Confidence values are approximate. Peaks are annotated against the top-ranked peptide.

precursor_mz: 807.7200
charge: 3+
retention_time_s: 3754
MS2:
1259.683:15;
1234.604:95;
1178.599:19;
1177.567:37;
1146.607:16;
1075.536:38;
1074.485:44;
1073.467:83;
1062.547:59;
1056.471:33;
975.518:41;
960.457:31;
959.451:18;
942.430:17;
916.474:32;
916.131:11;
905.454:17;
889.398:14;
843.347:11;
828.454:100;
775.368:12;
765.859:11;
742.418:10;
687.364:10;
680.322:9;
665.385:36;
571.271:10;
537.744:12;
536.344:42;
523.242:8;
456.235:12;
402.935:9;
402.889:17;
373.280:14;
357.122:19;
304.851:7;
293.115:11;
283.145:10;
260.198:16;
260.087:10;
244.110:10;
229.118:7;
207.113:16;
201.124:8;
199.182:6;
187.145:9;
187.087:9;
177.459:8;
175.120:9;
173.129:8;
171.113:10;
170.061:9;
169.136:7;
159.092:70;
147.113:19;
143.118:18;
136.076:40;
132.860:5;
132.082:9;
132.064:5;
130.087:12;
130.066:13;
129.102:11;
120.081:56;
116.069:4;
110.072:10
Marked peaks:
147.113: y1
260.198: y2
373.280: y3
187.145: y3++
536.344: y4
665.385: y5
828.454: y6
975.518: y7
1062.547: y8
1177.567: y9
1234.604: y10
244.110: b2
959.451: b8
1073.467: b10
129.102: y1-H2O
130.087: y1-NH3
843.347: b7-NH3
1056.471: b10-NH3
143.118: GL-CO internal
171.113: GL internal
260.087: GDS internal
293.115: YE internal
110.072: imm. H
120.081: imm. F
136.076: imm. Y
159.092: imm. W
960.457: b8 isotope
Call: WGQYHTSVGGLGDSFYEYLLK picked at isotope +1
ID confidence: 0.45
Not ruled out: WGQ(deam)YHTSVGGLGDSFYEYLLK, 0.45
A deamidated peptide is hard to tell from a heavier isotope of the unmodified one.
Protein: Mannosyl-oligosaccharide 1,2-alpha-mannosidase IB (MAN1A2, O60476)
Protein's organism: Homo sapiens

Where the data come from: Material from Homo sapiens was analysed. Digestion of the proteins employed trypsin. Fragmentation = HCD.